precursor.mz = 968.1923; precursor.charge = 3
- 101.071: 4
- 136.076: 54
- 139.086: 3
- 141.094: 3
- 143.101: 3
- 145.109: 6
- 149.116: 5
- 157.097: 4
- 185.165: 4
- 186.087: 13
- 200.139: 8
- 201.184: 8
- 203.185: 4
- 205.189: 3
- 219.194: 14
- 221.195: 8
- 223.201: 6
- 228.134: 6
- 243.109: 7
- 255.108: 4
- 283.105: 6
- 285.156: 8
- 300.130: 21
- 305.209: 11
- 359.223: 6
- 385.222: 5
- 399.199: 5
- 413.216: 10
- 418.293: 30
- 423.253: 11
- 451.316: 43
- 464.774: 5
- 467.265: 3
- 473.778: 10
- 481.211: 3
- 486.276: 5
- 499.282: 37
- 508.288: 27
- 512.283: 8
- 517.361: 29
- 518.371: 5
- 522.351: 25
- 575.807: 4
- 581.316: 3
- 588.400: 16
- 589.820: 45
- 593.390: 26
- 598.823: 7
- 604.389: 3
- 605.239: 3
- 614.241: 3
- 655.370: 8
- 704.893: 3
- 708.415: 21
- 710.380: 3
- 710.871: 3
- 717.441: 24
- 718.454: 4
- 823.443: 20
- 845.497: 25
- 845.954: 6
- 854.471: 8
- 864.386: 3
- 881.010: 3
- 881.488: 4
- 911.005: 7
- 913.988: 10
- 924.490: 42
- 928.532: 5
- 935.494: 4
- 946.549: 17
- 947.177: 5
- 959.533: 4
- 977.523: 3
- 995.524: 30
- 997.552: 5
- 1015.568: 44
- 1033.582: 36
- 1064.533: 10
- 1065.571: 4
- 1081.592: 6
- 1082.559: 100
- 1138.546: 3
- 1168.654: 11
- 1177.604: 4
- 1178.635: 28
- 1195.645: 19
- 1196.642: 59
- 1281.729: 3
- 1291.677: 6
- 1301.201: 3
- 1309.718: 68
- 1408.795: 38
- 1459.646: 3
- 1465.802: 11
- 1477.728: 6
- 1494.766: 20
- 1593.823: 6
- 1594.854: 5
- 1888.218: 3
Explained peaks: 451.316 y1 +K(+304.21); 522.351 y2 +A; 593.390 y3 +A; 708.415 y4 +D; 823.443 y5 +D; 924.490 y6 +T; 995.524 y7 +A; 1082.559 y8 +S; 1195.645 y9 +I; 1494.766 y12 +GQN; 1593.823 y13 +V; 935.494 y15++ +YL; 418.293 b1 +(+304.21)-L; 517.361 b2 +V; 588.400 b3 +A; 717.441 b4 +E; 845.497 b5 +Q; 946.549 b6 +T; 1033.582 b7 +S; 1196.642 b8 +Y; 1309.718 b9 +L; 1408.795 b10 +V; 1465.802 b11 +G; 977.523 y7-H2O; 1291.677 y10-H2O; 710.871 y11-NH3++; 1477.728 y12-NH3; 928.532 b6-H2O; 1015.568 b7-H2O; 1178.635 b8-H2O; 1168.654 a8; 1281.729 a9; 157.097 internal-VG; 186.087 internal-GQ; 200.139 internal-NI-CO; 228.134 internal-NI; 243.109 internal-QN; 285.156 internal-VGQ; 300.130 internal-GQN; 399.199 internal-VGQN; 413.216 internal-GQNI; 101.071 imm Q; 136.076 imm Y; 305.209 whole tag
Candidate sequences:
1) (+304.21)-LVAEQTSYLVGQNISATDDAAK(+304.21), very strong
Chemical formula: C112[13C]14H208N32[15N]2O43
Calculated mass: 2901.5545 Da
Precursor mass error: +0.2 ppm
Bonds covered: 20 of 21
Protein: Alanine--tRNA ligase (PTTT1_LOCUS14719, A0A8J9T9Q1)
Order taken from the database: Q12-N13

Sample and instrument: The sample was sourced from Phaeodactylum tricornutum. Conditions of this sample: material: cells. The peptides come from proteins digested with trypsin. Mass spectrometer: LTQ Orbitrap Velos.